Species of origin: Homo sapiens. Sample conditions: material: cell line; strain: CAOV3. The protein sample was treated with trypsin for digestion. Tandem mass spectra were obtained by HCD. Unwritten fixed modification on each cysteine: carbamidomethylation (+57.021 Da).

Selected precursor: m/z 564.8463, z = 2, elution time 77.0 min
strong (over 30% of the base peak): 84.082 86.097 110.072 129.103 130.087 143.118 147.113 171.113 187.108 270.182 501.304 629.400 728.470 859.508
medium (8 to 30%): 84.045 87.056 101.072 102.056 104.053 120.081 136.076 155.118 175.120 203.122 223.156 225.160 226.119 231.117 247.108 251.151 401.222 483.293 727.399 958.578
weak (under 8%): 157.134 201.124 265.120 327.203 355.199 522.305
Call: GLVMVKPGSIK
Certainty: confident
Mods: none; Elemental formula: C51H93N13O13S; Backbone bonds with an ion: 6 of 10; From protein: Elongation factor Tu, mitochondrial (TUFM, P49411); Residues: 340-350; Observed mass: 1127.678 Da; Order not shown by the fragments: G1-L2, P7-I10
Fragment annotation: 147.113 y1, 501.304 y5, 629.400 y6, 728.470 y7, 859.508 y8, 958.578 y9, 171.113 b2, 270.182 b3, 401.222 b4, 129.103 y1-H2O, 130.087 y1-NH3, 483.293 y5-H2O, 143.118 a2, 201.124 int(SI), 203.122 int(VM-CO), 231.117 int(VM), 355.199 int(PGSI), 84.082 imm(K-NH3), 86.097 imm(L/I), 104.053 imm(M)